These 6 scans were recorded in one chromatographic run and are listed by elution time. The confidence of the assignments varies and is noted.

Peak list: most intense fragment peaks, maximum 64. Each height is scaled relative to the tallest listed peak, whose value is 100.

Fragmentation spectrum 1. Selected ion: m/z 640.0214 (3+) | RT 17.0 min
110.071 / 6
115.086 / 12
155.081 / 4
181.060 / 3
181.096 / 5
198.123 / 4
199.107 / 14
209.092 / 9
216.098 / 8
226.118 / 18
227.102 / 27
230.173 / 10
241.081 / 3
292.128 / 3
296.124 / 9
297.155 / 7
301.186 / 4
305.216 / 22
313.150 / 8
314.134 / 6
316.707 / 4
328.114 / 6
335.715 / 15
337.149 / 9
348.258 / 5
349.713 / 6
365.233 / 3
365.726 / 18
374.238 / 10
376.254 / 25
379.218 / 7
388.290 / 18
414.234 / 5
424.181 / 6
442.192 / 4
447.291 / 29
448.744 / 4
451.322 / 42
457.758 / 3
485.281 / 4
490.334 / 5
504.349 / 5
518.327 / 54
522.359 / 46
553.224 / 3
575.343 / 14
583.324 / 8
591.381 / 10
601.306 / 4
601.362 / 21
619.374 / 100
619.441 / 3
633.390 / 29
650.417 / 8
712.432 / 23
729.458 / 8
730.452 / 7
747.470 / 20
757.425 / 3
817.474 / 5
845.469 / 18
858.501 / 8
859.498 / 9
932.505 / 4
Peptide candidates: no reliable match

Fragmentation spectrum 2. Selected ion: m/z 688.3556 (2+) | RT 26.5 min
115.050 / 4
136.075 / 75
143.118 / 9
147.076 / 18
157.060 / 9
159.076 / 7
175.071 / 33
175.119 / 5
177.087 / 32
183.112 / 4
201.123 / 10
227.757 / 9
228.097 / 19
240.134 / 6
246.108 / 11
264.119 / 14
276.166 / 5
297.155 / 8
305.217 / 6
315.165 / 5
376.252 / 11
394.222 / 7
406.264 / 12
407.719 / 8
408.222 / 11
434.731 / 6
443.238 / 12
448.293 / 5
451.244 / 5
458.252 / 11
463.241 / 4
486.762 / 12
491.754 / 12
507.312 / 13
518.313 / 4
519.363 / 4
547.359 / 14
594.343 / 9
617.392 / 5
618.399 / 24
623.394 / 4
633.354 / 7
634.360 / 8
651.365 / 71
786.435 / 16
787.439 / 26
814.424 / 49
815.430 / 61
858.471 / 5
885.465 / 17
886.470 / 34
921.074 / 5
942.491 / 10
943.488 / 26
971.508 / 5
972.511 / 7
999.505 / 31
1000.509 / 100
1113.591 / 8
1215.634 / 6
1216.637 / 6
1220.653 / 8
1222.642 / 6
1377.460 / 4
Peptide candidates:
* (tmtpro)-TTSGYAGGLSSA, probability 99%
Chemical formula: C52[13C]7H95N13[15N]2O22
Share of listed intensity explained: 39%
Protein match: Keratin, type II cytoskeletal 8 (KRT8, P05787)
Order taken from the database: S11-A12
Interpreted peaks:
115.050 / 4 = unknown
136.075 / 75 = imm. Y
143.118 / 9 = unknown
147.076 / 18 = unknown
157.060 / 9 = unknown
159.076 / 7 = y2-H2O
175.071 / 33 = unknown
175.119 / 5 = unknown
177.087 / 32 = y2
183.112 / 4 = unknown
201.123 / 10 = unknown
227.757 / 9 = unknown
228.097 / 19 = unknown
240.134 / 6 = unknown
246.108 / 11 = y3-H2O
264.119 / 14 = y3
276.166 / 5 = unknown
297.155 / 8 = unknown
305.217 / 6 = tag ion
315.165 / 5 = int. GGLS
376.252 / 11 = unknown
394.222 / 7 = unknown
406.264 / 12 = b1
407.719 / 8 = unknown
408.222 / 11 = unknown
434.731 / 6 = unknown
443.238 / 12 = unknown
448.293 / 5 = unknown
451.244 / 5 = unknown
458.252 / 11 = unknown
463.241 / 4 = unknown
486.762 / 12 = unknown
491.754 / 12 = unknown
507.312 / 13 = b2
518.313 / 4 = unknown
519.363 / 4 = unknown
547.359 / 14 = unknown
594.343 / 9 = b3
617.392 / 5 = unknown
618.399 / 24 = unknown
623.394 / 4 = unknown
633.354 / 7 = b4-H2O
634.360 / 8 = unknown
651.365 / 71 = b4
786.435 / 16 = a5
787.439 / 26 = unknown
814.424 / 49 = b5
815.430 / 61 = unknown
858.471 / 5 = unknown
885.465 / 17 = b6
886.470 / 34 = unknown
921.074 / 5 = unknown
942.491 / 10 = b7
943.488 / 26 = unknown
971.508 / 5 = a8
972.511 / 7 = unknown
999.505 / 31 = b8
1000.509 / 100 = unknown
1113.591 / 8 = unknown
1215.634 / 6 = unknown
1216.637 / 6 = unknown
1220.653 / 8 = unknown
1222.642 / 6 = unknown
1377.460 / 4 = unknown

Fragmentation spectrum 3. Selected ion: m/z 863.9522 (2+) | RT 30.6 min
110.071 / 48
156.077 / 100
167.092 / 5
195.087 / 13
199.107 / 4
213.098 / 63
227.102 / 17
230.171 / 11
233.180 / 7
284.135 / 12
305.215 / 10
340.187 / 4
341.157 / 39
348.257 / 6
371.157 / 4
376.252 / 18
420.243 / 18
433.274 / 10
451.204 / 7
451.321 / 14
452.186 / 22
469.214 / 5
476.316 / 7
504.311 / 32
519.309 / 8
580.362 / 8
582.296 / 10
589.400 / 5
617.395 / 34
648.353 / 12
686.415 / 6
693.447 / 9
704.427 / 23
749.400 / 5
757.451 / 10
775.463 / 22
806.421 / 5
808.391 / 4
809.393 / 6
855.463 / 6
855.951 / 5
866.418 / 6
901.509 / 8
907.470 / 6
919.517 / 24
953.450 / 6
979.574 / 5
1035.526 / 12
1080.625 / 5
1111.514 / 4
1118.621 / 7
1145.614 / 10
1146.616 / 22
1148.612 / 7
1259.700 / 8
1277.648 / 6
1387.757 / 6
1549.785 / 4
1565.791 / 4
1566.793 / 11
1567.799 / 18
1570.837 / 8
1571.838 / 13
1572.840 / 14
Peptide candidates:
* (tmtpro)-AGAISASGPELQGAGH, probability 99%
Chemical formula: C67[13C]7H120N20[15N]2O25
Share of listed intensity explained: 69%
Protein match: Neuroblast differentiation-associated protein AHNAK (AHNAK, Q09666)
Order taken from the database: S7-G8, P9-E10
Interpreted peaks:
110.071 / 48 = imm. H
156.077 / 100 = y1
167.092 / 5 = unknown
195.087 / 13 = y2-H2O
199.107 / 4 = int. PE-CO
213.098 / 63 = y2
227.102 / 17 = int. PE
230.171 / 11 = unknown
233.180 / 7 = unknown
284.135 / 12 = y3
305.215 / 10 = tag ion
340.187 / 4 = int. PEL
341.157 / 39 = y4
348.257 / 6 = a1
371.157 / 4 = int. SGPE
376.252 / 18 = b1
420.243 / 18 = unknown
433.274 / 10 = b2
451.204 / 7 = unknown
451.321 / 14 = unknown
452.186 / 22 = y5-NH3
469.214 / 5 = y5
476.316 / 7 = a3
504.311 / 32 = b3
519.309 / 8 = unknown
580.362 / 8 = unknown
582.296 / 10 = y6
589.400 / 5 = a4
617.395 / 34 = b4
648.353 / 12 = unknown
686.415 / 6 = b5-H2O
693.447 / 9 = unknown
704.427 / 23 = b5
749.400 / 5 = unknown
757.451 / 10 = b6-H2O
775.463 / 22 = b6
806.421 / 5 = unknown
808.391 / 4 = y8
809.393 / 6 = unknown
855.463 / 6 = unknown
855.951 / 5 = unknown
866.418 / 6 = unknown
901.509 / 8 = b8-H2O
907.470 / 6 = unknown
919.517 / 24 = b8
953.450 / 6 = unknown
979.574 / 5 = unknown
1035.526 / 12 = unknown
1080.625 / 5 = unknown
1111.514 / 4 = unknown
1118.621 / 7 = unknown
1145.614 / 10 = b10
1146.616 / 22 = unknown
1148.612 / 7 = unknown
1259.700 / 8 = unknown
1277.648 / 6 = unknown
1387.757 / 6 = unknown
1549.785 / 4 = unknown
1565.791 / 4 = unknown
1566.793 / 11 = unknown
1567.799 / 18 = unknown
1570.837 / 8 = unknown
1571.838 / 13 = b15
1572.840 / 14 = b15 isotope

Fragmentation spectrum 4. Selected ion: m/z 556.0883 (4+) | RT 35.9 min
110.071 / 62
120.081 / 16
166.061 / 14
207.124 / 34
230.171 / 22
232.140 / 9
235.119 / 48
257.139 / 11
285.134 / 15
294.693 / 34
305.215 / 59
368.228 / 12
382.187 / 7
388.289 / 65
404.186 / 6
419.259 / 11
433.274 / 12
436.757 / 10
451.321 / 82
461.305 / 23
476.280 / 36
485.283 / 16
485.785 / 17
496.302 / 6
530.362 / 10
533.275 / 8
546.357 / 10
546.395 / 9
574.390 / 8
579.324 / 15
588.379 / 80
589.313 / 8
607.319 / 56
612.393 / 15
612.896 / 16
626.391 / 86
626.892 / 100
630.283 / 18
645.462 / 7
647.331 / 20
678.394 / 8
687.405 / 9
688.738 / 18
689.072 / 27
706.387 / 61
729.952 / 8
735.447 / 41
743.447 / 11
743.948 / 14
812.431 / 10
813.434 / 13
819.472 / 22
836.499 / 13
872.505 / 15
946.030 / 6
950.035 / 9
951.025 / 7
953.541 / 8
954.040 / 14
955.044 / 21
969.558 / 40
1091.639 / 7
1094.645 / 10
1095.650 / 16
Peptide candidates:
* (tmtpro)-NGMVLK(tmtpro)PHFHK(tmtpro) as its M+1 isotope, probability 99%
Chemical formula: C84[13C]21H169N21[15N]6O22S
Share of listed intensity explained: 70%
Protein match: Large ribosomal subunit protein eL13 (RPL13, P26373)
Order taken from the database: none
Interpreted peaks:
110.071 / 62 = imm. H
120.081 / 16 = imm. F
166.061 / 14 = unknown
207.124 / 34 = int. PH-CO
230.171 / 22 = unknown
232.140 / 9 = unknown
235.119 / 48 = int. PH
257.139 / 11 = int. HF-CO
285.134 / 15 = int. HF
294.693 / 34 = y2^2+
305.215 / 59 = tag ion
368.228 / 12 = y3^2+
382.187 / 7 = int. PHF
388.289 / 65 = unknown
404.186 / 6 = unknown
419.259 / 11 = b1
433.274 / 12 = unknown
436.757 / 10 = y4^2+
451.321 / 82 = y1
461.305 / 23 = unknown
476.280 / 36 = b2
485.283 / 16 = y5^2+
485.785 / 17 = y5^2+ isotope
496.302 / 6 = unknown
530.362 / 10 = int. K(tmtpro)P
533.275 / 8 = unknown
546.357 / 10 = unknown
546.395 / 9 = int. LK(tmtpro)
574.390 / 8 = unknown
579.324 / 15 = a3
588.379 / 80 = y2
589.313 / 8 = b3-H2O
607.319 / 56 = b3
612.393 / 15 = unknown
612.896 / 16 = unknown
626.391 / 86 = b6^2+
626.892 / 100 = b6^2+ isotope
630.283 / 18 = unknown
645.462 / 7 = int. VLK(tmtpro)
647.331 / 20 = unknown
678.394 / 8 = a4
687.405 / 9 = unknown
688.738 / 18 = unknown
689.072 / 27 = unknown
706.387 / 61 = b4
729.952 / 8 = unknown
735.447 / 41 = y3
743.447 / 11 = b8^2+
743.948 / 14 = b8^2+ isotope
812.431 / 10 = unknown
813.434 / 13 = unknown
819.472 / 22 = b5
836.499 / 13 = unknown
872.505 / 15 = y4
946.030 / 6 = unknown
950.035 / 9 = unknown
951.025 / 7 = unknown
953.541 / 8 = unknown
954.040 / 14 = unknown
955.044 / 21 = unknown
969.558 / 40 = y5
1091.639 / 7 = unknown
1094.645 / 10 = unknown
1095.650 / 16 = unknown

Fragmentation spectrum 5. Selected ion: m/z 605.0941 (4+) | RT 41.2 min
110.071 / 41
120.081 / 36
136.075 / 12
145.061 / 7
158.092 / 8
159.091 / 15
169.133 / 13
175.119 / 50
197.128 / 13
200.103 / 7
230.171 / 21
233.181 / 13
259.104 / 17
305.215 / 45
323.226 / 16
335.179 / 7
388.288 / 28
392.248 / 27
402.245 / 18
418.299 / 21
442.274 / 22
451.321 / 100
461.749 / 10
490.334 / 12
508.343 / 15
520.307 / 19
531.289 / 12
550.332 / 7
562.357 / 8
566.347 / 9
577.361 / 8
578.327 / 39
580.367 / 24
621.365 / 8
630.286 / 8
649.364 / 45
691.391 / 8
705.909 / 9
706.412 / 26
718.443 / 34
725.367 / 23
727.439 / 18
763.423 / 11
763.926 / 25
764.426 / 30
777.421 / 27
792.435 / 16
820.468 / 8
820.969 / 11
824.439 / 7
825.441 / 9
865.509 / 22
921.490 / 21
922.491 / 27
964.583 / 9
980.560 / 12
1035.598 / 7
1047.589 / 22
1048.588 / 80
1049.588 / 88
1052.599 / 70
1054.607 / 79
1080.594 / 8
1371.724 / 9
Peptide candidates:
* (tmtpro)-SWAQLN(deam)GK(tmtpro)PVGHEGGLR as its M+2 isotope, probability 90%
Chemical formula: C95[13C]14H173N27[15N]4O30
Share of listed intensity explained: 38%
Protein match: Protein PRRC2B (PRRC2B, Q5JSZ5)
Order taken from the database: G7-K8, G11-H12, G14-L16
Interpreted peaks:
110.071 / 41 = imm. H
120.081 / 36 = unknown
136.075 / 12 = unknown
145.061 / 7 = unknown
158.092 / 8 = y1-NH3
159.091 / 15 = imm. W
169.133 / 13 = unknown
175.119 / 50 = y1
197.128 / 13 = unknown
200.103 / 7 = unknown
230.171 / 21 = unknown
233.181 / 13 = unknown
259.104 / 17 = unknown
305.215 / 45 = tag ion
323.226 / 16 = unknown
335.179 / 7 = unknown
388.288 / 28 = unknown
392.248 / 27 = b1
402.245 / 18 = y4
418.299 / 21 = unknown
442.274 / 22 = unknown
451.321 / 100 = unknown
461.749 / 10 = unknown
490.334 / 12 = unknown
508.343 / 15 = unknown
520.307 / 19 = unknown
531.289 / 12 = y5
550.332 / 7 = a2
562.357 / 8 = unknown
566.347 / 9 = unknown
577.361 / 8 = unknown
578.327 / 39 = b2
580.367 / 24 = unknown
621.365 / 8 = a3
630.286 / 8 = unknown
649.364 / 45 = b3
691.391 / 8 = unknown
705.909 / 9 = y11^2+
706.412 / 26 = y11^2+ isotope
718.443 / 34 = int. LN(deam)GK(tmtpro)
725.367 / 23 = y7
727.439 / 18 = unknown
763.423 / 11 = y12^2+
763.926 / 25 = y12^2+ isotope
764.426 / 30 = y12^2+ 2nd isotope
777.421 / 27 = b4
792.435 / 16 = unknown
820.468 / 8 = unknown
820.969 / 11 = unknown
824.439 / 7 = y8
825.441 / 9 = y8 isotope
865.509 / 22 = unknown
921.490 / 21 = y9
922.491 / 27 = y9 isotope
964.583 / 9 = unknown
980.560 / 12 = unknown
1035.598 / 7 = unknown
1047.589 / 22 = unknown
1048.588 / 80 = unknown
1049.588 / 88 = unknown
1052.599 / 70 = unknown
1054.607 / 79 = unknown
1080.594 / 8 = unknown
1371.724 / 9 = unknown

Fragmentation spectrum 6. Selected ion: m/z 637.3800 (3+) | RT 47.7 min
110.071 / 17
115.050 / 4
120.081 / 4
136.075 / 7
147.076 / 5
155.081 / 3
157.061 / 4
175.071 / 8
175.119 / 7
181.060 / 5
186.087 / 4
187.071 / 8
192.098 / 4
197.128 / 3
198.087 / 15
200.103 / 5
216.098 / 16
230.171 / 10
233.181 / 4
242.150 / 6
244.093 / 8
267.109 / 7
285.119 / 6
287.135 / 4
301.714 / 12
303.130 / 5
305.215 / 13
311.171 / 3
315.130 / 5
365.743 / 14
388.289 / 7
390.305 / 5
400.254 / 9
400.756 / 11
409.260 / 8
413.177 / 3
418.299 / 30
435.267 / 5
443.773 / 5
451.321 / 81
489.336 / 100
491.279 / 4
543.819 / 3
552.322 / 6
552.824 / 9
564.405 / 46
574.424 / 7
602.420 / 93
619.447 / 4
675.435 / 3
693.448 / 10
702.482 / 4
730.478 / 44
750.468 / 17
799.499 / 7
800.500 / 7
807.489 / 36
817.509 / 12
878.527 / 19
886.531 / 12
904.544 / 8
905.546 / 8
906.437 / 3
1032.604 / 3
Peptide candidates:
* (tmtpro)-LAIQSSQAGGELK(tmtpro), probability 99%
Chemical formula: C71[13C]14H146N18[15N]4O26
Share of listed intensity explained: 79%
Protein match: Host cell factor 1 (HCFC1, P51610)
Order taken from the database: none
Interpreted peaks:
110.071 / 17 = unknown
115.050 / 4 = int. GG
120.081 / 4 = unknown
136.075 / 7 = unknown
147.076 / 5 = int. SS-CO
155.081 / 3 = unknown
157.061 / 4 = int. SS-H2O
175.071 / 8 = int. SS
175.119 / 7 = unknown
181.060 / 5 = unknown
186.087 / 4 = int. AGG
187.071 / 8 = int. GE
192.098 / 4 = unknown
197.128 / 3 = unknown
198.087 / 15 = int. QS-H2O
200.103 / 5 = int. QA
216.098 / 16 = int. QS
230.171 / 10 = unknown
233.181 / 4 = unknown
242.150 / 6 = int. IQ
244.093 / 8 = int. GGE
267.109 / 7 = unknown
285.119 / 6 = int. QSS-H2O
287.135 / 4 = int. SQA
301.714 / 12 = unknown
303.130 / 5 = int. QSS
305.215 / 13 = tag ion
311.171 / 3 = unknown
315.130 / 5 = int. AGGE
365.743 / 14 = unknown
388.289 / 7 = unknown
390.305 / 5 = a1
400.254 / 9 = unknown
400.756 / 11 = unknown
409.260 / 8 = unknown
413.177 / 3 = unknown
418.299 / 30 = b1
435.267 / 5 = unknown
443.773 / 5 = unknown
451.321 / 81 = y1
489.336 / 100 = b2
491.279 / 4 = unknown
543.819 / 3 = unknown
552.322 / 6 = unknown
552.824 / 9 = unknown
564.405 / 46 = y2
574.424 / 7 = a3
602.420 / 93 = b3
619.447 / 4 = unknown
675.435 / 3 = y3-H2O
693.448 / 10 = y3
702.482 / 4 = a4
730.478 / 44 = b4
750.468 / 17 = y4
799.499 / 7 = b5-H2O
800.500 / 7 = b5-H2O isotope
807.489 / 36 = y5
817.509 / 12 = b5
878.527 / 19 = y6
886.531 / 12 = b6-H2O
904.544 / 8 = b6
905.546 / 8 = b6 isotope
906.437 / 3 = unknown
1032.604 / 3 = b7

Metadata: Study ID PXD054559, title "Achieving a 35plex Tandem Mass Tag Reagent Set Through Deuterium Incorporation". Origin (species): Homo sapiens. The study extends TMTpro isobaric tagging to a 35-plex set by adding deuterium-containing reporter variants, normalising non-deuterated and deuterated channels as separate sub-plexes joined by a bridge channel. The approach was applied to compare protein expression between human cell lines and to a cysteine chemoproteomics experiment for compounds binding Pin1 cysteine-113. Recorded for this sample: material: cells. The protease used was trypsin. Peptide fragmentation: HCD.